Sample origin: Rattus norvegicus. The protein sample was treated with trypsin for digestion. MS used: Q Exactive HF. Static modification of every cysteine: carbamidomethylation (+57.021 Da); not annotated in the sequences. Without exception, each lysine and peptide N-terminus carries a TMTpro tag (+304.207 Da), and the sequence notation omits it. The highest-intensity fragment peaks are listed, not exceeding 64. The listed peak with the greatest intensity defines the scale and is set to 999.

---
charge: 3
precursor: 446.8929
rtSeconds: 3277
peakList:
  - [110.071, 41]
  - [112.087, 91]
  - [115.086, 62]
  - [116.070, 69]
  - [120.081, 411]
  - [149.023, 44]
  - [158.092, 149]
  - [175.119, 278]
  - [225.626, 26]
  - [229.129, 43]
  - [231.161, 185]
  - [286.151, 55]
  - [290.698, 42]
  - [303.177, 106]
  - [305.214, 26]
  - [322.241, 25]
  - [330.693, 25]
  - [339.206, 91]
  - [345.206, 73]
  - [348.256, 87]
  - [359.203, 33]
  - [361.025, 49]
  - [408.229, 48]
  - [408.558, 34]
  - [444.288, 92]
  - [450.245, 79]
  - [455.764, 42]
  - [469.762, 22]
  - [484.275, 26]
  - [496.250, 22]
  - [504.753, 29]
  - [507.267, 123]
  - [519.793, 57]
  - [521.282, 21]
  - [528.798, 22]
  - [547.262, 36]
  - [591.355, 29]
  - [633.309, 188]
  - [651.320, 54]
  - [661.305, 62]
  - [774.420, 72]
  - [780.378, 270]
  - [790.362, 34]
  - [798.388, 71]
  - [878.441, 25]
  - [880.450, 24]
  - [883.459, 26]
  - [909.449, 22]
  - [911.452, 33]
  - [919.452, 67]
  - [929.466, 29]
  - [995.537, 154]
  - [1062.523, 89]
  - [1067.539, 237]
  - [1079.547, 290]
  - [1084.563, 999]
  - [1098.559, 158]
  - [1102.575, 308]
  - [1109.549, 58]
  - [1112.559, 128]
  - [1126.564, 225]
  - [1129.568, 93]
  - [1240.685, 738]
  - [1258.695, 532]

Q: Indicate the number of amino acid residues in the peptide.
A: 9 residues.

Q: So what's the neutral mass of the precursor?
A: Multiplying (m/z − 1.00728) by 3 gives a neutral mass of 1337.657 Da.

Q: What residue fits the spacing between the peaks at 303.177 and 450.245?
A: A gap of 147.068 fits phenylalanine (F), residue mass 147.068.

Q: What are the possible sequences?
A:
#1 RFS[Phospho]GGFGAR (99%)

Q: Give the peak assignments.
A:
120.081  imm F
175.119  y1
780.378  y8-H3PO4
633.309  y7-H3PO4
231.161  b1²⁺
995.537  b7-H3PO4
158.092  y1-NH3
507.267  y5
303.177  y3
112.087  imm R-NH3
339.206  b3-H3PO4²⁺
450.245  y4
286.151  y3-NH3
229.129  y2-NH3
547.262  b7²⁺
591.355  b2-NH3
305.214  intact tag
225.626  y4²⁺
469.762  b6-H3PO4²⁺

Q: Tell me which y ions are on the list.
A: y1, y3, y4 and y5.

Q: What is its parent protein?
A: RNA helicase (Ddx3y, A0A8I6A7A4), residues 606 to 614; it is shared, with other genes numbering 2.